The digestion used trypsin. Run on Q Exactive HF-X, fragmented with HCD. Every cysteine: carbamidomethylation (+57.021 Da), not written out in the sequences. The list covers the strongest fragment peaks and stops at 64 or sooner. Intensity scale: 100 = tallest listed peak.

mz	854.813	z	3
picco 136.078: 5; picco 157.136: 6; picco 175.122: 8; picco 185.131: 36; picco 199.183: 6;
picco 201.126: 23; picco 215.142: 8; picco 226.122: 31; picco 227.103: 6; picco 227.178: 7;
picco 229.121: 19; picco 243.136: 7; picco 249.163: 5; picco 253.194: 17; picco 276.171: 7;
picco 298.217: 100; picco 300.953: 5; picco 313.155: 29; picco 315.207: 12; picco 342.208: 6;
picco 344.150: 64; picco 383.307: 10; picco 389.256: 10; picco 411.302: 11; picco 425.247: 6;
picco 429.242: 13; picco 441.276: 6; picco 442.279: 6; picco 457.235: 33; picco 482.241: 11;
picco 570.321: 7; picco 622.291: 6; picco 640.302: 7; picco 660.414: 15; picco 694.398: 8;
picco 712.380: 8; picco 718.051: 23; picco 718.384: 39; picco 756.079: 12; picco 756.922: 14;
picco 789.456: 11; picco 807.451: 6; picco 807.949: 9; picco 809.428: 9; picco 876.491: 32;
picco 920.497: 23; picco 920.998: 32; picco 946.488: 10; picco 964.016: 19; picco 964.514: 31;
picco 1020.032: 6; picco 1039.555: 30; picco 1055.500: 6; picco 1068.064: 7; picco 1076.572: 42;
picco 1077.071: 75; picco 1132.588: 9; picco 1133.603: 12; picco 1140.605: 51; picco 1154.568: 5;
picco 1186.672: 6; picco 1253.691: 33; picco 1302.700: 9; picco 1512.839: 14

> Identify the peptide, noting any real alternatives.
LAILPQSPETPIGLSVHDLVSYGR (confidence 99%)

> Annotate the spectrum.
imm. Y 136.078, a2 157.136, y1 175.122, b2 185.131, b3 298.217, int PQS 313.155, a4 383.307, b4 411.302, y4 482.241, int PQSPET 640.302, y6 694.398, y14++ 756.922, y15++ 807.451, y15++ iso1 807.949, y7 809.428, y17++ 920.497, y17++ iso1 920.998, y8 946.488, y18++ 964.016, y18++ iso1 964.514, y20-NH3++ 1068.064, y20++ 1076.572, y20++ iso1 1077.071, y10 1132.588, y12 1302.700, y14 1512.839
Apparently also in the isolation window: DIDILTYSEGTILTR/2 at m/z 855.46, with b2 229.121, y2 276.171, b3 344.150, y3 389.256, b4 457.235, b5 570.321, y6 660.414, y7 789.456, y8 876.491, y9 1039.555, y10 1140.605, y11 1253.691